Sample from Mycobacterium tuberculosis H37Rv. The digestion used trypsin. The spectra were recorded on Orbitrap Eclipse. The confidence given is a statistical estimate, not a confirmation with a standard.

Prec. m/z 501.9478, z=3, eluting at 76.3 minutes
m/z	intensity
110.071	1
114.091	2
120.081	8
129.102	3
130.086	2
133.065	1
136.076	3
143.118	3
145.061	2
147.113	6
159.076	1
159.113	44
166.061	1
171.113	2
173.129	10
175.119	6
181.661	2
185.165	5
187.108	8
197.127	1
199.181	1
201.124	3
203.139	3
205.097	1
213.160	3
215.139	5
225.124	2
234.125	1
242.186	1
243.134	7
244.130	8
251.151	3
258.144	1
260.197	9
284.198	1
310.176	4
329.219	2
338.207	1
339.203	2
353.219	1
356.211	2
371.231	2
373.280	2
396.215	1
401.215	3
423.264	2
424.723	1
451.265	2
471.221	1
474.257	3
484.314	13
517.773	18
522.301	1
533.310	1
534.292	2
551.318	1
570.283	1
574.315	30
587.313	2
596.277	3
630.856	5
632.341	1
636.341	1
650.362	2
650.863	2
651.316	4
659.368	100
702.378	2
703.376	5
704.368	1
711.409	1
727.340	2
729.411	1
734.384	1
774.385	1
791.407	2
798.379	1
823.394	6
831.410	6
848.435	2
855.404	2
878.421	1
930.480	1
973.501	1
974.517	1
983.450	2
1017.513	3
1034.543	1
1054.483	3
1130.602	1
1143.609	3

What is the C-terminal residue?
Arginine (R).

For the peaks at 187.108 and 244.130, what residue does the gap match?
The interval measures 57.022 and matches glycine (G), residue mass 57.021.

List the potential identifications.
- SVGLLSVGAYRPER (almost certain, 99%)

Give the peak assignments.
175.12 = y1 +R, 401.22 = y3 +PE, 396.22 = y6^2 +AYR, 848.44 = y7 +G, 424.72 = y7^2, 474.26 = y8^2 +V, 1034.54 = y9 +S, 517.77 = y9^2, 574.32 = y10^2 +L, 630.86 = y11^2 +L, 659.37 = y12^2 +G, 187.11 = b2 +SV, 244.13 = b3 +G, 774.39 = y6-NH3, 831.41 = y7-NH3, 930.48 = y8-NH3, 1017.51 = y9-NH3, 1130.60 = y10-NH3, 650.36 = y12-H2O^2, 339.20 = b4-H2O, 159.11 = a2, 143.12 = int GL-CO, 171.11 = int GL, 173.13 = int LS-CO, 201.12 = int LS, 284.20 = int GLL, 371.23 = int GLLS, 136.08 = Imm-Y, 650.86 = y12-H2O^2 isotope

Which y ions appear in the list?
y1, y3, y6, y7, y8, y9, y10, y11 and y12.